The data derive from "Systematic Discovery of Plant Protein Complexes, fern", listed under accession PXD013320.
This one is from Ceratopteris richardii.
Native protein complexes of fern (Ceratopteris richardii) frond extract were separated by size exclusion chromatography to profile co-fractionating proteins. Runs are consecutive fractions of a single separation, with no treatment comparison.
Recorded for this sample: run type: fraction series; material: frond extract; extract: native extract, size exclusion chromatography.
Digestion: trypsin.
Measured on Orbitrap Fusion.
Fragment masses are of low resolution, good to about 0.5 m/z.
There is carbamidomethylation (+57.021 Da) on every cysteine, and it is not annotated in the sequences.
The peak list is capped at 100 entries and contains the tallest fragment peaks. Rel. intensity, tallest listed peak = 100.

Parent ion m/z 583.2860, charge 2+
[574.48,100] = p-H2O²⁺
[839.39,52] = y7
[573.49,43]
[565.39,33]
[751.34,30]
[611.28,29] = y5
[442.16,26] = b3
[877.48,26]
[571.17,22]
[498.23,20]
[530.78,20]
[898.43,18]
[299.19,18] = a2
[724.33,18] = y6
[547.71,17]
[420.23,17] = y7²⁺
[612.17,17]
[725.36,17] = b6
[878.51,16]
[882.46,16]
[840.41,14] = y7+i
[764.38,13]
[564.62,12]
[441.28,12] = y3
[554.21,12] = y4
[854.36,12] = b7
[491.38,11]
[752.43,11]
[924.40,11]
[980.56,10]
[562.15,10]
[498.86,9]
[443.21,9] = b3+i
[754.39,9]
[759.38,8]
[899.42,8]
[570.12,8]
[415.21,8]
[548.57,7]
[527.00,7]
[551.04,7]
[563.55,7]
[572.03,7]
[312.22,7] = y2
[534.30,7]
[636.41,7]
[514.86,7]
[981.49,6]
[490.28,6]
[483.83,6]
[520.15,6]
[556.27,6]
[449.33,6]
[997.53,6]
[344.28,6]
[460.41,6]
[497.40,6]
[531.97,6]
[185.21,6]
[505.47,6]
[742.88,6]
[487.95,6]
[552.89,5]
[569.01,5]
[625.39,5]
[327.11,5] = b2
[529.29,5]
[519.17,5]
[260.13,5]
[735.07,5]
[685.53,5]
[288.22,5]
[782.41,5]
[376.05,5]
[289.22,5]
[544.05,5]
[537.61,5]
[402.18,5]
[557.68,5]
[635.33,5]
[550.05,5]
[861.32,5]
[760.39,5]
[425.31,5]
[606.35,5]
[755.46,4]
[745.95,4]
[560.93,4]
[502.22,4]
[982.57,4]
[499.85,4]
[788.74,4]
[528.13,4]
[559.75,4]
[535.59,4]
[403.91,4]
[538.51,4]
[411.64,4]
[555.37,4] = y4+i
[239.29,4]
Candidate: YYDLGLEHR (99%)
Modified residues: none
Chemical formula: C53H76N14O16
Explained intensity: 33%
Cleavages seen: 6 of 8
Species: Ceratopteris richardii
Precursor neutral mass: 1164.557 Da